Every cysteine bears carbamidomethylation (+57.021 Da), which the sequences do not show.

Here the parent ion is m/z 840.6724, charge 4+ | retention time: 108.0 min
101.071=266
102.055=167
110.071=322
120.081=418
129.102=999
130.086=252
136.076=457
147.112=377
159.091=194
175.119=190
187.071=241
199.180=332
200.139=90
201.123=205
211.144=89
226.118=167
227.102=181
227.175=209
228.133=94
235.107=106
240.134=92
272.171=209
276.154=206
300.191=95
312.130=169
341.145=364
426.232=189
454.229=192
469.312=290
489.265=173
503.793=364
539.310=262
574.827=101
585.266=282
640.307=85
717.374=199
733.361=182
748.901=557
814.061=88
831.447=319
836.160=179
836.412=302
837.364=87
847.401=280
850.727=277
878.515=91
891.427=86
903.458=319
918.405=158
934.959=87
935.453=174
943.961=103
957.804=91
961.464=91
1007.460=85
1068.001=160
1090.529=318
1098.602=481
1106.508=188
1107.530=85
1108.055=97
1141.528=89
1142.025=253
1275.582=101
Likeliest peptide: ILLRNPGNQAAYEHFETMKNQWIDNVEK at M+1
Certainty: 90%
Other contenders: -
PTMs: none; Monoisotopic mass: 3357.6564 Da; Matched intensity: 48%; Bond coverage: 12 of 27; Taxon: Homo sapiens; Precursor neutral mass: 3358.660 Da (M+1 peak)
Peak annotations: 129.102 [y(1)-H2O]; 136.076 [Y immonium]; 120.081 [F immonium]; 147.112 [y(1)]; 503.793 [b(9)^2+]; 199.180 [a(2)]; 110.071 [H immonium]; 903.458 [y(7)]; 836.412 [precursor-NH3^4+ M+1]; 101.071 [Q immonium]; 539.310 [b(10)^2+]; 1142.025 [y(18)^2+ M+1]; 130.086 [y(1)-NH3]; 227.175 [b(2)]; 276.154 [y(2)]; 717.374 [y(6)]; 159.091 [W immonium]; 836.160 [precursor-NH3^4+]; 489.265 [y(4)]; 102.055 [E immonium]; 574.827 [b(11)^2+]; 878.515 [b(8)]; 1141.528 [y(18)^2+]; 891.427 [y(14)^2+]; 640.307 [y(15)^3+]

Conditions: Sample species: Homo sapiens. The protease used was trypsin. Fragmentation was done with HCD.